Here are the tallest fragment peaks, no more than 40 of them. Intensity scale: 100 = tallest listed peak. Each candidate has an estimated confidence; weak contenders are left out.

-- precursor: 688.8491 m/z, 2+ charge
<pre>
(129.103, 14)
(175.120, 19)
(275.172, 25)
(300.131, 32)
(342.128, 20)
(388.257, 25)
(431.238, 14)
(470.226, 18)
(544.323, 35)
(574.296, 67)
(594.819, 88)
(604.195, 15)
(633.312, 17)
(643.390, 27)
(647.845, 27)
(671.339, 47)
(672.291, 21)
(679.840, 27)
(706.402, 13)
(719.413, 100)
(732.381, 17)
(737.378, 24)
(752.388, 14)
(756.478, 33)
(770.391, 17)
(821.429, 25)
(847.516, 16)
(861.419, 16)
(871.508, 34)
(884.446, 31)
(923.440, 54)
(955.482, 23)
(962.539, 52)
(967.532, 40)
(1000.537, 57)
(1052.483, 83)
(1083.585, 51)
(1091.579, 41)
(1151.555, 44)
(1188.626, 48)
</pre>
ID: QTM(+15.99)EDLVIQQR, high, 99%
Modified residues: oxidation on M3; Calculated monoisotopic mass: 1375.6766 Da; Backbone bonds with an ion: 8 of 10; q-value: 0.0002; Protein match: WD domain, G-beta repeat-containing protein (BN1205_013630, A0A125YFJ3)
Peak labels: 574.296: y9^2, 1000.537: y8, 1083.585: y9-64, 544.323: y4, 871.508: y7, 756.478: y6, 643.390: y5, 679.840: precursor-18^2, 175.120: y1, 604.195: b5-17, 431.238: y3
Probably mixed in: DAPEDKPGFLASK (2+, m/z 687.85): 719.413: y7, 962.539: y9, 1091.579: y10, 1188.626: y11

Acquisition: The study covers Homo sapiens and Toxoplasma gondii RH. Sample details: strain: RH AP2XII-1 mAID / AP2XI-2 mAID; material: infected human foreskin fibroblast cells; genotype: AP2XII-1 and AP2XI-2 conditional double knockdown (auxin-inducible degron); treatment: indole-3-acetic acid (AP2 depletion); time: 48 h; medium: DMEM with 10% fetal bovine serum. The digesting enzyme was trypsin. The spectra were recorded on Q Exactive HF.